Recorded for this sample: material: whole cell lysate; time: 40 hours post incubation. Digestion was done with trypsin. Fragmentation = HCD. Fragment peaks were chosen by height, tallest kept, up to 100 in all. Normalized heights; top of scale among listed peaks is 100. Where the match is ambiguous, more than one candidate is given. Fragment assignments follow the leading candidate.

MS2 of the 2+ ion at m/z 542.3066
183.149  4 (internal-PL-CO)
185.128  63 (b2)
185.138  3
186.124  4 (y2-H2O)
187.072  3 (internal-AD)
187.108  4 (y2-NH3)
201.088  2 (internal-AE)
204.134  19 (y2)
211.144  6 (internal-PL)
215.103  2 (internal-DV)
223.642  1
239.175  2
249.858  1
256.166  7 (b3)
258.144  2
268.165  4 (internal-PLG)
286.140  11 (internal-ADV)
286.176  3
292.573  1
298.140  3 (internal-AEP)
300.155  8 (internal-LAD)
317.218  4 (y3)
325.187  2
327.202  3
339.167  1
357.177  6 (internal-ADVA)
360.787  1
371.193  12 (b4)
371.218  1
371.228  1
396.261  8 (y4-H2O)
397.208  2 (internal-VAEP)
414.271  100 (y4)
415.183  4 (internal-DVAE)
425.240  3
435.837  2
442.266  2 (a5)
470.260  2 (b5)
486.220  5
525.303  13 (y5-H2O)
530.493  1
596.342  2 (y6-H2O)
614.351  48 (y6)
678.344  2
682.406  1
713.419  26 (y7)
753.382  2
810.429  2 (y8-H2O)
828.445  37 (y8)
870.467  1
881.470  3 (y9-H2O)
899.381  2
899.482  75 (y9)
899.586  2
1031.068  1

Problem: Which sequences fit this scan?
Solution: ALADVAEPLGK
ID confidence: 0.99